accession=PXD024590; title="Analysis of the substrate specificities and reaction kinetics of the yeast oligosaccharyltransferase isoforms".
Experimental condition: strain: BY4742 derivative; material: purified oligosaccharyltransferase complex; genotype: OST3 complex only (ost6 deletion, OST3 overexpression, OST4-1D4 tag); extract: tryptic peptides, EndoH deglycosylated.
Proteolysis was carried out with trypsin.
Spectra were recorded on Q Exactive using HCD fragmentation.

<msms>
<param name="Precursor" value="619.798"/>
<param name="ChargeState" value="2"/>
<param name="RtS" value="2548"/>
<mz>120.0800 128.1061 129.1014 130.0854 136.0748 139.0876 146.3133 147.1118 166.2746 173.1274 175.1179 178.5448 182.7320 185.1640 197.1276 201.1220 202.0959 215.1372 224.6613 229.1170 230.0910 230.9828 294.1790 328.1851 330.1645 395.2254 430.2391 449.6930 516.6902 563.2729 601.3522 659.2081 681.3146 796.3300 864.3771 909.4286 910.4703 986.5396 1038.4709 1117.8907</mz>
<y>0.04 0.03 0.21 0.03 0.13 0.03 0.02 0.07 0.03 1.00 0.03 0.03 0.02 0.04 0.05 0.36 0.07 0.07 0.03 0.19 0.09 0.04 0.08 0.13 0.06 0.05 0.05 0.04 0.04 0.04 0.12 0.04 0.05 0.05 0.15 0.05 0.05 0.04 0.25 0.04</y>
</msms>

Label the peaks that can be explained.
147.1118	y1
294.1790	y2
395.2254	y3
681.3146	y6
909.4286	y8
1038.4709	y9
201.1220	b2
330.1645	b3
129.1014	y1-H2O
130.0854	y1-NH3
173.1274	a2
229.1170	int VE
120.0800	Imm-F

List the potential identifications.
TVELDNGDTFK, 99%

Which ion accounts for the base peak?
What appears at m/z 173.1274 is a2, namely the first 2 residues (TV), charge 1+, minus CO.

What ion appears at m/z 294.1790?
The annotation at m/z 294.1790 is y2, which stands for the last 2 residues (FK), charge 1+.

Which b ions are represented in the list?
b2 and b3.